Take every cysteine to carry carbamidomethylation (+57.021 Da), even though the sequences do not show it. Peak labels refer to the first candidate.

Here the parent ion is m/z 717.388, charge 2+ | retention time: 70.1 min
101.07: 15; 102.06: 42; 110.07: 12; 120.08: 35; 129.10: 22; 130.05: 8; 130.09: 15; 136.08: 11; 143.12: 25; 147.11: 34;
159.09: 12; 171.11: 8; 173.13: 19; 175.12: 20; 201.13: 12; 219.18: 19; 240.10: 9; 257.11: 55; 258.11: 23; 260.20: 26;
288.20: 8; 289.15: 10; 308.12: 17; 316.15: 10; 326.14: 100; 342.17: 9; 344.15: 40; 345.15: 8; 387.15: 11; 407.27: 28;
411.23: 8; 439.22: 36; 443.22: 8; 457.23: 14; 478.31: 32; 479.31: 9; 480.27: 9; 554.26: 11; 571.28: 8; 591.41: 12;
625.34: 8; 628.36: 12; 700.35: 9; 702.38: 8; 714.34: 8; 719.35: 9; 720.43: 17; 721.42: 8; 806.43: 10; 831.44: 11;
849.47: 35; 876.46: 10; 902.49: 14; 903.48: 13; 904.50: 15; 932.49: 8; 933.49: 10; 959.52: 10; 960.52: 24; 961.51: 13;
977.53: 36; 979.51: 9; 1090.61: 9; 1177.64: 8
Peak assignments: y1 (147.11) | y2 (260.20) | y3 (407.27) | y4 (478.31) | y6 (720.43) | y7 (849.47) | y8 (977.53) | y9 (1090.61) | y10 (1177.64) | b2 (257.11) | b3 (344.15) | b4 (457.23) | b6 (714.34) | y1-H2O (129.10) | y1-NH3 (130.09) | y7-H2O (831.44) | y8-H2O (959.52) | y8-NH3 (960.52) | y8-H2O++ (480.27) | b3-H2O (326.14) | b4-H2O (439.22) | a3 (316.15) | int. SL-CO (173.13) | int. SL (201.13) | int. QE-H2O (240.10) | int. QE (258.11) | imm(Q) (101.07) | imm(E) (102.06) | imm(F) (120.08)
Top hit: [+27.9949]-VESLQEEIAFLK 90%
PTMs: formylation on the N-terminus
Intensity explained: 65%
Protein's organism: Homo sapiens
Precursor neutral mass: 1432.761 Da

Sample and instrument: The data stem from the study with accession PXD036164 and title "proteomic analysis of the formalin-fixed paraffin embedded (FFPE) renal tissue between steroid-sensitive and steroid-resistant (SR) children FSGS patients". The sample was obtained from Homo sapiens. The sample: material: kidney biopsy, formalin-fixed paraffin-embedded; clinical group: focal segmental glomerulosclerosis (children). Proteolysis was carried out with trypsin. Mass spectrometer Q Exactive HF, fragmentation HCD.